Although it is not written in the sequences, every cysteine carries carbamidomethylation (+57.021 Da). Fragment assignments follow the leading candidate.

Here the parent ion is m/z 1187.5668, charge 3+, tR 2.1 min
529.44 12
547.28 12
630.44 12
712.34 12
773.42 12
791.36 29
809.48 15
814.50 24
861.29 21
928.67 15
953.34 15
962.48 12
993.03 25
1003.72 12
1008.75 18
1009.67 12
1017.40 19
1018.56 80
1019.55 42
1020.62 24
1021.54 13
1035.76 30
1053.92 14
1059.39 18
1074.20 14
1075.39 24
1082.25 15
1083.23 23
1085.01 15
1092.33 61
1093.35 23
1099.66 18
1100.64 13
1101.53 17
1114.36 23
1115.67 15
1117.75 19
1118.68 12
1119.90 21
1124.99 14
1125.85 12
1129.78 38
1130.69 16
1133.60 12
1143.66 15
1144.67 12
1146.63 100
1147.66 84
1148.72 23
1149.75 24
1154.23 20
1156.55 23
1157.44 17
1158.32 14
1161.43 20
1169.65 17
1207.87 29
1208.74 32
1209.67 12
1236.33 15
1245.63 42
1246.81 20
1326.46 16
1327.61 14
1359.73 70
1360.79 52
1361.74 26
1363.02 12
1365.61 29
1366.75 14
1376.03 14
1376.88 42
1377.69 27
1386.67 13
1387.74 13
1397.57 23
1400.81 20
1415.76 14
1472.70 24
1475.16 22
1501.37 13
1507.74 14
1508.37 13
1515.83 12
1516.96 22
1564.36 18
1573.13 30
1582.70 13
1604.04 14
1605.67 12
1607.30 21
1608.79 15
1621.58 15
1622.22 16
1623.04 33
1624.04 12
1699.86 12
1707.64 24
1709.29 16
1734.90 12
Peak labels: 529.44 y5, 814.50 y8, 1018.56 y10, 1146.63 y11, 1245.63 y12, 1359.73 y13, 1472.70 y14, 1082.25 y20^2, 1117.75 y21^2, 1607.30 y30^2, 547.28 b6, 1092.33 b11, 1326.46 b13, 1397.57 b14, 1582.70 b16, 1622.22 b31^2, 1161.43 b12-H2O, 1019.55 y10 M+1, 1093.35 b11 M+1, 1147.66 y11 M+1, 1246.81 y12 M+1, 1360.79 y13 M+1
Top candidate: SSATAEDM[+15.9949]PDASFAGQQETFLNVQGFDAVLVAVK via the M+1 peak, probability 0.70; alternatively SSATAEDM[+15.9949]PDASFAGQQ[+0.9840]ETFLNVQGFDAVLVAVK, probability 0.10; alternatively SSATAEDM[+15.9949]PDASFAGQ[+0.9840]QETFLNVQGFDAVLVAVK, probability 0.05

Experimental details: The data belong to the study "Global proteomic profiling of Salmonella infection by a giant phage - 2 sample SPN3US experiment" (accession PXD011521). Proteolytic enzyme: trypsin. Measured on LTQ Orbitrap Velos. Fragment m/z values are accurate only to about 0.5.